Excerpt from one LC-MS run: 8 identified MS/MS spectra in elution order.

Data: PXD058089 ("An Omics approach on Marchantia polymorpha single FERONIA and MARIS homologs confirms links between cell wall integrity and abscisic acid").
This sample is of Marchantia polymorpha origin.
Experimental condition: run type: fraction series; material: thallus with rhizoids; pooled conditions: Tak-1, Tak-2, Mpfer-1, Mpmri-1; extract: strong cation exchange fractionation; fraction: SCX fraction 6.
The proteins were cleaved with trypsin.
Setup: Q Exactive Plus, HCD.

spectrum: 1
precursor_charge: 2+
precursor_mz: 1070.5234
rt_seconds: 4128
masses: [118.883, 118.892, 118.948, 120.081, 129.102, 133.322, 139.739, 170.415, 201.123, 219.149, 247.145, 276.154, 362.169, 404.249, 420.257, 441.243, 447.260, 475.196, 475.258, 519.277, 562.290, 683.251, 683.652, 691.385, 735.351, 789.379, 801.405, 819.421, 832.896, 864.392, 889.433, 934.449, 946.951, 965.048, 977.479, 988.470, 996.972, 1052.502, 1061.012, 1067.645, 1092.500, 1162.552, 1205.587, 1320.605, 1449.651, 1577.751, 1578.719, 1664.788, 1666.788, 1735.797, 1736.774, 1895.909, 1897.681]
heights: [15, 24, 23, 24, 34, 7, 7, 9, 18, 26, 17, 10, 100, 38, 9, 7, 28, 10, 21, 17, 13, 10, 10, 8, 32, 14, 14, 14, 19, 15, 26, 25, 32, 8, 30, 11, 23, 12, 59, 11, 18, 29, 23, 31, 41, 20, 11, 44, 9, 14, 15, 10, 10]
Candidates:
1) FVDISKEDLDLESEDKEK as its M+1 isotope 99%
Neutral mass: 2139.032 Da (M+1 peak) | Order not shown by the fragments: F1-V2, S13-E14
Peak labels: {"imm. F": 120.081, "y1-H2O": 129.102, "internal IS": 201.123, "a2": 219.149, "b2": 247.145, "y2": 276.154, "b3": 362.169, "y3": 404.249, "a4": 447.260, "b4": 475.258, "y4": 519.277, "b5": 562.290, "y6": 735.351, "y13++": 789.379, "b7-H2O": 801.405, "b7": 819.421, "y14++": 832.896, "y7": 864.392, "y15++": 889.433, "b8": 934.449, "y16++": 946.951, "y8": 977.479, "b17-NH3++": 988.470, "b17++": 996.972, "p-H2O++": 1061.012, "y9": 1092.500, "b10": 1162.552, "y10": 1205.587, "y11": 1320.605, "y12": 1449.651, "y13": 1577.751, "y14": 1664.788, "b15": 1735.797}

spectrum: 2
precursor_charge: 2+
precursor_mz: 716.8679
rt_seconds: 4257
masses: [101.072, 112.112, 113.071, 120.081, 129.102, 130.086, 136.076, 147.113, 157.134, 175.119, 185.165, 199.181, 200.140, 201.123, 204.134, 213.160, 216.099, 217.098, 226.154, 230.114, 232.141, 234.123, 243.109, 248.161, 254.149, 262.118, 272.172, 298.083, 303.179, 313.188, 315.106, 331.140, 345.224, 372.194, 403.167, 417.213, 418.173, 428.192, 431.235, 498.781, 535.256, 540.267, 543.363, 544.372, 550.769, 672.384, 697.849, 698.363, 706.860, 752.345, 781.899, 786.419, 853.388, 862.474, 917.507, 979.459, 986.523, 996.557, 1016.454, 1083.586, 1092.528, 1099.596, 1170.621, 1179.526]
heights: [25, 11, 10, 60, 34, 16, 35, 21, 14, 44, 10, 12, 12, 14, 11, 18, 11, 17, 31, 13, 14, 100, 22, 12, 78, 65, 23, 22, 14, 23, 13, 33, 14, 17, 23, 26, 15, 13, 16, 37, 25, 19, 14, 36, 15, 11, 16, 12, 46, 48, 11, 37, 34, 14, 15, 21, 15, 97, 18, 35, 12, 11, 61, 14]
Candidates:
1) NFSSPLNQLQQR as its M+1 isotope 90%
Protein match: Eukaryotic translation initiation factor 3 subunit E (AXG93_3960s1480, A0A176VI58) | Residues: 198-209 | Organism: Marchantia polymorpha | Neutral mass: 1431.721 Da (M+1 peak) | Order not shown by the fragments: N1-F2, P5-L6, Q8-L9
Peak labels: {"imm. Q": 101.072, "imm. F": 120.081, "y1": 175.119, "a2": 234.123, "b2": 262.118, "y2": 303.179, "b3-H2O": 331.140, "b4-H2O": 418.173, "y3": 431.235, "y8++": 498.781, "y5": 672.384, "y6": 786.419, "y8": 996.557, "y9": 1083.586, "y10": 1170.621}

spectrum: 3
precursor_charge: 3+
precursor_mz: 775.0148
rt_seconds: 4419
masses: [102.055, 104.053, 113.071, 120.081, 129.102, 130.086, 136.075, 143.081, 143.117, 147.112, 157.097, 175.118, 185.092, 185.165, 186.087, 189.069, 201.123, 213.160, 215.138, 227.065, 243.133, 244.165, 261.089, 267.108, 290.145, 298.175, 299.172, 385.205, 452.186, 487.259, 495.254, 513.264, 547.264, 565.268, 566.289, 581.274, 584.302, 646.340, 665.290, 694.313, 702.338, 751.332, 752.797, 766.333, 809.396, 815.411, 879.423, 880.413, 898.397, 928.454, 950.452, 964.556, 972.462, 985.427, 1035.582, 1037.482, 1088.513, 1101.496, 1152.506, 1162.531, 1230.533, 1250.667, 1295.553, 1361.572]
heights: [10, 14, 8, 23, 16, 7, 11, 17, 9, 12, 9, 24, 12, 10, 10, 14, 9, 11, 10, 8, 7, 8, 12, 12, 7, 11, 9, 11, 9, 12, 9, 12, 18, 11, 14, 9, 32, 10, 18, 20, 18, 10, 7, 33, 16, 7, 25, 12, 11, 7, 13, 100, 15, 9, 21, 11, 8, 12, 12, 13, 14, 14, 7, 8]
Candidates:
1) EHNALEGFSGQDSALTEM[Oxidation]VDR as its M+1 isotope 98%
Protein match: urease (AXG93_2253s1060, A0A176VU74) | Residues: 332-352 | Organism: Marchantia polymorpha | Neutral mass: 2322.023 Da (M+1 peak) | Order not shown by the fragments: E1-H2, N3-A4, G10-Q11, E17-V19
Peak labels: {"a1": 102.055, "imm. M": 104.053, "imm. F": 120.081, "y1": 175.118, "b2": 267.108, "y2": 290.145, "internal NAL": 299.172, "b4": 452.186, "b5-H2O": 547.264, "b5": 565.268, "y5": 665.290, "b6": 694.313, "y6-CH4SO": 702.338, "b7": 751.332, "y6": 766.333, "y7": 879.423, "b8": 898.397, "y8": 950.452, "b9": 985.427, "y9": 1037.482, "y10-CH4SO": 1088.513, "y10": 1152.506}

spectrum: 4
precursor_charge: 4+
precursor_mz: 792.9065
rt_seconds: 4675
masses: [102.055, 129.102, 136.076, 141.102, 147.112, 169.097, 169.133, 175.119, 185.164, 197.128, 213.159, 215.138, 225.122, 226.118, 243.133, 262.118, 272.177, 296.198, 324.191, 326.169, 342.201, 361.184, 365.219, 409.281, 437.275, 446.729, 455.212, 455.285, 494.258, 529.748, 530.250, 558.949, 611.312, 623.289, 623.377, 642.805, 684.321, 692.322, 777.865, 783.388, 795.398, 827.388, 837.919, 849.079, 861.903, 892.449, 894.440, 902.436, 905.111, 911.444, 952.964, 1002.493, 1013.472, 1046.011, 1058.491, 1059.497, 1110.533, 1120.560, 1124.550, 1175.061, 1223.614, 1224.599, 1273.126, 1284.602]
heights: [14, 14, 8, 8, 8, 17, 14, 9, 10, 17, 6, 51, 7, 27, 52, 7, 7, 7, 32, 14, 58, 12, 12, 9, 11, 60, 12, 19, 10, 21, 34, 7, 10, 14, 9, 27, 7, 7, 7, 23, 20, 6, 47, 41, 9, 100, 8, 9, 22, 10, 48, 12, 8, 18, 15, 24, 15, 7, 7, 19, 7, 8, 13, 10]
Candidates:
1) EIVLPAPVEESVTEPEAEKEVPPSPTHEK as its M+1 isotope 99%
Protein match: Uncharacterized protein (MARPO_0081s0068, A0A2R6WKH0) | Organism: Marchantia polymorpha | Neutral mass: 3167.597 Da (M+1 peak) | Order not shown by the fragments: E1-I2, P5-A6, P15-K19, E20-V21, P23-S24, P25-E28
Peak labels: {"a1": 102.055, "y1-H2O": 129.102, "internal PA-CO": 141.102, "y1": 147.112, "internal PA": 169.097, "internal PV-CO": 169.133, "internal IV-CO": 185.164, "internal PV": 197.128, "internal IV": 213.159, "a2": 215.138, "b2-H2O": 225.122, "b2": 243.133, "b3-H2O": 324.191, "internal PVE": 326.169, "b3": 342.201, "internal PAPV": 365.219, "b4-H2O": 437.275, "y8++": 446.729, "internal PVEE": 455.212, "b4": 455.285, "internal PAPVE": 494.258, "y15+++": 558.949, "y5": 611.312, "b6": 623.377, "internal PEAEKE": 684.321, "y7": 795.398, "y15++": 837.919, "y23+++": 849.079, "y8": 892.449, "y16++": 902.436, "y25+++": 905.111, "y17++": 952.964, "y18++": 1002.493, "y19++": 1046.011, "y20++": 1110.533, "y10": 1120.560, "y21++": 1175.061, "y22++": 1224.599, "y23++": 1273.126}

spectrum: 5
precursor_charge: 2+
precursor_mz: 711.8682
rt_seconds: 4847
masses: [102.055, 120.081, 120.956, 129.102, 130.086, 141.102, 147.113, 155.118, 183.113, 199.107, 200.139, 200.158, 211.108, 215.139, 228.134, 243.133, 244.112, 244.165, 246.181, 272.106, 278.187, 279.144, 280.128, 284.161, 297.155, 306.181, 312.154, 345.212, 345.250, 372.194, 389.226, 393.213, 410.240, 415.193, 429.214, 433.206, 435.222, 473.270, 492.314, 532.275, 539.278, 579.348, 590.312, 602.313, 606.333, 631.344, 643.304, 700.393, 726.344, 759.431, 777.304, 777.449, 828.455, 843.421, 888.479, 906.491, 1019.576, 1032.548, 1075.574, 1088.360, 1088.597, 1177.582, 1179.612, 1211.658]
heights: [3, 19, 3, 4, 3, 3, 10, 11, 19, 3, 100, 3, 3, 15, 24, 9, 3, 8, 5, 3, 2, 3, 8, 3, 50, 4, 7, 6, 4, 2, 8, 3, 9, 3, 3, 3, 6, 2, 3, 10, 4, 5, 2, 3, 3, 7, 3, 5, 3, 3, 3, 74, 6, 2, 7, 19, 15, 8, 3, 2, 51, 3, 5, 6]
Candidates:
1) EIFGFQNIQTPK as its M+1 isotope 90%
Protein match: VOC domain-containing protein (AXG93_1748s1180, A0A176VKE7) | Residues: 29-40 | Organism: Marchantia polymorpha | Neutral mass: 1421.722 Da (M+1 peak) | Order not shown by the fragments: E1-I2, G4-F5, N7-I8
Peak labels: {"a1": 102.055, "imm. F": 120.081, "y1-H2O": 129.102, "y1-NH3": 130.086, "y1": 147.113, "a2": 215.139, "b2": 243.133, "y2": 244.165, "y3": 345.212, "b3-H2O": 372.194, "b4-H2O": 429.214, "y4": 473.270, "y10++": 590.312, "y6": 700.393, "y7": 828.455, "y9": 1032.548, "y10": 1179.612}

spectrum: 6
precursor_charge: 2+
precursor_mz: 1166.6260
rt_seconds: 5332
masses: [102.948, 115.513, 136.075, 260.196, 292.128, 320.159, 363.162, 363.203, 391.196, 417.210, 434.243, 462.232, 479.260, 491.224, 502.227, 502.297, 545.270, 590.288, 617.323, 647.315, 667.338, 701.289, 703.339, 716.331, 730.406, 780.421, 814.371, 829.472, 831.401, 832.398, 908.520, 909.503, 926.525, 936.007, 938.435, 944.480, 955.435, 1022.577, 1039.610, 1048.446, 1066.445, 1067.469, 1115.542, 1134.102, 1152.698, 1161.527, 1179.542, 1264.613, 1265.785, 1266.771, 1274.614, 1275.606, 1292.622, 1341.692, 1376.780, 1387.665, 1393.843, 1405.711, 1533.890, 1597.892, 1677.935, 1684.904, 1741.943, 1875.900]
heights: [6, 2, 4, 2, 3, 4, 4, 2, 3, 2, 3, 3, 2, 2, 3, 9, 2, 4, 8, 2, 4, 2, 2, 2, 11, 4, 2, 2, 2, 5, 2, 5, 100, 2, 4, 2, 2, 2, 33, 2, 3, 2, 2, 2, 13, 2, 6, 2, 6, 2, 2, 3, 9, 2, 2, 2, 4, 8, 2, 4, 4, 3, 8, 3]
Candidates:
1) VGYAAQGSGM[Oxidation]QLIIPVLDNQLK as its M+1 isotope 99%
Protein match: Proteasome subunit beta (AXG93_154s1130, A0A176VI70) | Residues: 155-176 | Organism: Marchantia polymorpha | Neutral mass: 2331.237 Da (M+1 peak) | Order not shown by the fragments: V1-Y3, G9-M10, N19-Q20, L21-K22
Peak labels: {"imm. Y": 136.075, "y2": 260.196, "internal GYA": 292.128, "b3": 320.159, "internal GYAA": 363.162, "a4": 363.203, "b4": 391.196, "b5": 462.232, "y4": 502.297, "b6": 590.288, "y5": 617.323, "b7": 647.315, "internal PVLDNQ": 667.338, "b8-H2O": 716.331, "y6": 730.406, "y7": 829.472, "y8-H2O": 908.520, "y8-NH3": 909.503, "y8": 926.525, "y9-NH3": 1022.577, "y9": 1039.610, "b11-H2O": 1048.446, "b12-CH4SO": 1115.542, "y10": 1152.698, "b12-H2O": 1161.527, "b12": 1179.542, "y11": 1265.785, "b13-H2O": 1274.614, "b13-NH3": 1275.606, "b13": 1292.622, "y12": 1393.843, "b14": 1405.711, "y14-CH4SO": 1533.890, "y14": 1597.892, "y16": 1741.943}

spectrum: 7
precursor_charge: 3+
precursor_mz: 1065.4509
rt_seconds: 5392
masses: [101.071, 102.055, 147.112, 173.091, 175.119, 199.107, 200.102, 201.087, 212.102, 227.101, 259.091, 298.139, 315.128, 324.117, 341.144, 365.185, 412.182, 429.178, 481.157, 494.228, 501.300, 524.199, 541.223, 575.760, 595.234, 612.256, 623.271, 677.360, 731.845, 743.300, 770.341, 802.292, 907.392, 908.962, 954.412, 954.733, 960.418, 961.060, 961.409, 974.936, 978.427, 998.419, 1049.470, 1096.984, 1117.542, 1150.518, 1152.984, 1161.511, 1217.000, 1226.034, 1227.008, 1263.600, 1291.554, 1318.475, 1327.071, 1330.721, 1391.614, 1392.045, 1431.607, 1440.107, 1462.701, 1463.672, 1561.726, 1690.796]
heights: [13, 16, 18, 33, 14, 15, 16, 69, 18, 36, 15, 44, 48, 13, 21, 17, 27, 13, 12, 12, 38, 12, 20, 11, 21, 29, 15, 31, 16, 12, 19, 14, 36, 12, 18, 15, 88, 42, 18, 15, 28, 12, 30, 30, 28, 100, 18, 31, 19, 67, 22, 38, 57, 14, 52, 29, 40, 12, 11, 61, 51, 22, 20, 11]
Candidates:
1) AENPEAMEEDEEEEVAQITAAHFEESMK as its M+1 isotope 99%
Protein match: Uncharacterized protein (AXG93_1200s1510, A0A176WJS4) | Residues: 726-753 | Organism: Marchantia polymorpha | Neutral mass: 3193.331 Da (M+1 peak) | Order not shown by the fragments: A1-E2, D10-E11, E14-V15, A16-Q17, S26-M27
Peak labels: {"imm. Q": 101.071, "imm. E": 102.055, "y1": 147.112, "a2": 173.091, "internal PE-CO": 199.107, "internal AQ": 200.102, "b2": 201.087, "internal NP": 212.102, "internal PE": 227.101, "internal EE": 259.091, "internal PEA": 298.139, "b3": 315.128, "internal ENP": 341.144, "y3": 365.185, "b4": 412.182, "internal PEAM": 429.178, "y4": 494.228, "b5-NH3": 524.199, "b5": 541.223, "y10++": 575.760, "b6-NH3": 595.234, "b6": 612.256, "y5": 623.271, "y13++": 731.845, "b7": 743.300, "y6": 770.341, "y7": 907.392, "y8-H2O": 960.418, "y8-NH3": 961.409, "y17++": 974.936, "y8": 978.427, "y26+++": 998.419, "y9": 1049.470, "y19++": 1096.984, "y10": 1150.518, "y20-NH3++": 1152.984, "y20++": 1161.511, "y21-H2O++": 1217.000, "y21++": 1226.034, "y11": 1263.600, "y22++": 1291.554, "y23++": 1327.071, "y24++": 1391.614, "y25-NH3++": 1431.607, "y25++": 1440.107, "y13": 1462.701, "y15": 1690.796}

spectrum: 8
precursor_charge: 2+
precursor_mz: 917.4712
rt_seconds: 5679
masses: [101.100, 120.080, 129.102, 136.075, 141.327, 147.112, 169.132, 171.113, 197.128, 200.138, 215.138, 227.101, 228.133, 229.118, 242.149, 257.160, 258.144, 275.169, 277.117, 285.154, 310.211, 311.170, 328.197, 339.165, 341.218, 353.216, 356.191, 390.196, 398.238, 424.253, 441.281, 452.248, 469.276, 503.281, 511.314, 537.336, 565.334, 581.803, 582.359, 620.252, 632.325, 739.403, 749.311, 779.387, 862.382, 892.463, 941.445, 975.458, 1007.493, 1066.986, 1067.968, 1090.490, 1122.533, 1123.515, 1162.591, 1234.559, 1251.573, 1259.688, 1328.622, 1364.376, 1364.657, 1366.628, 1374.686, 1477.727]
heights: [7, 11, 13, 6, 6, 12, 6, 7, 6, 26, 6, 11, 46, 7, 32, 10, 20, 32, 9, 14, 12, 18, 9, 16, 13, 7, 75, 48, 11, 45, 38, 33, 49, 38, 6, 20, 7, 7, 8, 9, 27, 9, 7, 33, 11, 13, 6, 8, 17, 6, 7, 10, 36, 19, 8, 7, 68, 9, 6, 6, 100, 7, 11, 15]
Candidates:
1) AGLNILEDDIFEIDQK as its M+1 isotope 99%
Protein match: COP9 signalosome complex subunit 3 (Mp_1g03910, A0AAF6AL95) | Residues: 159-174 | Organism: Marchantia polymorpha | Neutral mass: 1832.928 Da (M+1 peak) | Order not shown by the fragments: A1-L3
Peak labels: {"imm. F": 120.080, "y1-H2O": 129.102, "y1": 147.112, "internal GL": 171.113, "internal LN-CO": 200.138, "internal LN": 228.133, "internal DI": 229.118, "b3": 242.149, "y2-H2O": 257.160, "y2-NH3": 258.144, "y2": 275.169, "internal FE": 277.117, "internal GLN": 285.154, "a4": 328.197, "b4-NH3": 339.165, "internal LNI": 341.218, "b4": 356.191, "y3": 390.196, "internal GLNI": 398.238, "a5": 441.281, "b5-NH3": 452.248, "b5": 469.276, "y4": 503.281, "b6-NH3": 565.334, "b6": 582.359, "y5": 632.325, "y6": 779.387, "y7": 892.463, "b9": 941.445, "y8": 1007.493, "y9": 1122.533, "y10-NH3": 1234.559, "y10": 1251.573, "y11": 1364.657, "y12": 1477.727}